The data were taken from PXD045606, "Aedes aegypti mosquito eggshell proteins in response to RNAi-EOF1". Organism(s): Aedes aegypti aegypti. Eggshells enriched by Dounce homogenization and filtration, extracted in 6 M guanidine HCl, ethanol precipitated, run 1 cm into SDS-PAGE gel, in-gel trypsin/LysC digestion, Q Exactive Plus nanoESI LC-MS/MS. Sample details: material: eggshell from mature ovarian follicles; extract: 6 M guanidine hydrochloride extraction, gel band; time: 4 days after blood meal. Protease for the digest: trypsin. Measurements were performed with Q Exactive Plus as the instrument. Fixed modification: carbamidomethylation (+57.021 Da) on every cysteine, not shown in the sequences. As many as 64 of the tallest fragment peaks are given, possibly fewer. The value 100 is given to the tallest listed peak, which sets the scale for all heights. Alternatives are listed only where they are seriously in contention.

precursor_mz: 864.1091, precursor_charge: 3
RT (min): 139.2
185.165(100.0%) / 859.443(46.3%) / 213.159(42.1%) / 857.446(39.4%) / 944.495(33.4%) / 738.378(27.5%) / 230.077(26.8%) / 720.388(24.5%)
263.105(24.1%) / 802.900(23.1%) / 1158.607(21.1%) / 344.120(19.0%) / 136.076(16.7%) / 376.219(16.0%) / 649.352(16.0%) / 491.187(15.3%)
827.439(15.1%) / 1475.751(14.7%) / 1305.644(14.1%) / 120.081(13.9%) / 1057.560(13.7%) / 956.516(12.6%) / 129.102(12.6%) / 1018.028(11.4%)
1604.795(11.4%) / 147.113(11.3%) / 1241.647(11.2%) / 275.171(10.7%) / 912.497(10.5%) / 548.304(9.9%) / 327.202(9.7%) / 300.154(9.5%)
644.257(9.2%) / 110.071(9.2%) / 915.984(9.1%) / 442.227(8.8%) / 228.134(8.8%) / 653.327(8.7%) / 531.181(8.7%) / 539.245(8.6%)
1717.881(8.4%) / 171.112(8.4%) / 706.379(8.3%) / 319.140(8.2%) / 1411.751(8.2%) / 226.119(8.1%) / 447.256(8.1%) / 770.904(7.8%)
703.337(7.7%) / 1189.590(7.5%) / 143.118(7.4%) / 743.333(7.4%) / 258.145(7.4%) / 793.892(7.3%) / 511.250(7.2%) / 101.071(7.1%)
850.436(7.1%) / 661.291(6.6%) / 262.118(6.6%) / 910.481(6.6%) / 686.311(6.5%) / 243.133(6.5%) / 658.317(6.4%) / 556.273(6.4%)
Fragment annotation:
185.165  a2
859.443  y16 2+
213.159  b2
857.446  y8
944.495  y18 2+
738.378  y14 2+
230.077  internal ND
720.388  y7
802.900  y15 2+
1158.607  y11
344.120  internal NDN
376.219  y3
649.352  y6
491.187  internal NDNF
827.439  y16-CH4SO 2+
1475.751  y14
1305.644  y12
120.081  immonium F
1057.560  y10
956.516  y9
129.102  y1-H2O
1018.028  y19 2+
1604.795  y15
147.113  y1
1241.647  y12-CH4SO
275.171  y2
912.497  y18-CH4SO 2+
548.304  y5
327.202  b3
300.154  internal LEG
110.071  immonium H
915.984  y17 2+
442.227  b4
228.134  internal IN
653.327  y12 2+
539.245  b5-NH3
1717.881  y16
171.112  internal GI
706.379  y14-CH4SO 2+
319.140  internal NFG
1411.751  y14-CH4SO
447.256  y4
770.904  y15-CH4SO 2+
703.337  b6
1189.590  y22 2+
143.118  internal GI-CO
743.333  b7-NH3
258.145  y2-NH3
793.892  y15-H2O 2+
101.071  immonium Q
850.436  y16-H2O 2+
262.118  internal NF
686.311  b6-NH3
243.133  internal LE
556.273  b5
Best hit: VINDNFGILEGLM[Oxidation]TTVHATTATQK
Confidence: 99%
Alternatives: none in contention
Modifications: oxidation on M13 | Molecular formula: C112H184N30O38S | Calculated monoisotopic mass: 2589.3109 Da | Matched intensity: 90% | Backbone bonds with an ion: 21 of 23 | Source protein: Glyceraldehyde-3-phosphate dehydrogenase (23687404, J9HYM2) | Position in protein: 160-183 | Neutral mass: 2589.305 Da | Residues whose order the peaks leave open: V1-I2, G11-L12